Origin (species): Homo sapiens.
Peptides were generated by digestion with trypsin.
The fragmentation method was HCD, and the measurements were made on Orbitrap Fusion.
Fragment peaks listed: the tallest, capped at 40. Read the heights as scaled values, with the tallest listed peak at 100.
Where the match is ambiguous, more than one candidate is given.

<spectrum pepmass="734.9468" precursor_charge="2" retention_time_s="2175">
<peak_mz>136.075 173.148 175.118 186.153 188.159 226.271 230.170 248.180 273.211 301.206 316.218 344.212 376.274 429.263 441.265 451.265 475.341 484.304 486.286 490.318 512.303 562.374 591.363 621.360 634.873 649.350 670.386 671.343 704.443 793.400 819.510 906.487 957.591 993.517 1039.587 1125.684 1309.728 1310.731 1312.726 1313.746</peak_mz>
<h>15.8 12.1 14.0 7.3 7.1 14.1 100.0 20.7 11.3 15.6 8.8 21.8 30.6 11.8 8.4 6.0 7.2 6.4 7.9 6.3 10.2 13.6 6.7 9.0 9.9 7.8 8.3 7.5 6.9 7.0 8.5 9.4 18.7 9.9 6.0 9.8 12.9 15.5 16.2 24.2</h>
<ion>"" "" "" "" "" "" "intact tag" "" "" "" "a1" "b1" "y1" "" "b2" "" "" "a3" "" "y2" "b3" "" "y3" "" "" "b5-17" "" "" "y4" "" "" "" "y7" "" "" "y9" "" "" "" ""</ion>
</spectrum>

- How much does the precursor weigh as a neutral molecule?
  By the relation M = (m/z − 1.00728) × 2, M is 1467.879 Da.

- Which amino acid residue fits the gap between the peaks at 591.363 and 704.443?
  The step is 113.080; leucine or isoleucine (L/I) has residue mass 113.084 and matches it.

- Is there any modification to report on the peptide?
  The answer is yes: a TMT 6/10/11-plex tag on the N-terminus and a TMT 6/10/11-plex tag on K10.

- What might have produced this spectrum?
  (+229.16)-NPAPGVLTNK(+229.16)
Estimated probability: 0.99

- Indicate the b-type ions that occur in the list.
  b1, b2 and b3.

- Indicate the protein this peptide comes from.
  Zinc finger C2HC domain-containing protein 1A (ZC2HC1A, Q96GY0), residues 251 to 260.